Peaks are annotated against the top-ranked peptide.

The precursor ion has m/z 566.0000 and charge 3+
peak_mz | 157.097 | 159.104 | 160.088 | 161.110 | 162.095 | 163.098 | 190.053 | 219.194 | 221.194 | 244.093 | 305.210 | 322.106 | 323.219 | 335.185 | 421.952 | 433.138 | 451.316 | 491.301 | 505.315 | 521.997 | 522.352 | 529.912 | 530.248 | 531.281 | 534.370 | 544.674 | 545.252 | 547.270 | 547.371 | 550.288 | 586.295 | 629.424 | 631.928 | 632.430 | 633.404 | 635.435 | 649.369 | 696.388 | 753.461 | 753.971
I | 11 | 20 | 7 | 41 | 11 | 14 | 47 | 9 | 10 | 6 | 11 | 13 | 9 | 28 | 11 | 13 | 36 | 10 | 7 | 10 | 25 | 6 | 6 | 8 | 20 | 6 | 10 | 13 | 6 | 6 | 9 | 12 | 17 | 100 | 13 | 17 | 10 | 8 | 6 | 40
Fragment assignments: y1 +K[iTRAQ8plex] = 451.316 | y2 +A = 522.352 | y3 +L = 635.435 | y4²⁺ +K[iTRAQ8plex] = 534.370 | y6²⁺ +PV = 632.430 | y8²⁺ +DQ = 753.971 | b1 +[Acetyl]-M[Oxidation] = 190.053 | b3 +DQ = 433.138 | b6²⁺ +PVK[iTRAQ8plex] = 531.281 | DQ internal = 244.093 | PVK[iTRAQ8plex] internal = 629.424 | whole tag = 305.210
Candidate peptides: {"[Acetyl]-M[Oxidation]DQPVK[iTRAQ8plex]LAK[iTRAQ8plex]": "99%"}
Calculated mass: 1694.9851 Da
Mass error: -4.1 ppm
Share of listed intensity explained: 51%
Cleavages seen: 6 of 8
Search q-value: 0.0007
Protein match: 40S ribosomal protein S28 (PHATRDRAFT_23748, B7GCW6)
Residues: 1-9
Order not shown by the fragments: D2-Q3, P4-V5

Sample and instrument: The sample was prepared from Phaeodactylum tricornutum. Recorded for this sample: material: cells. Digestion was done with trypsin. The mass spectrometer was LTQ Orbitrap Velos.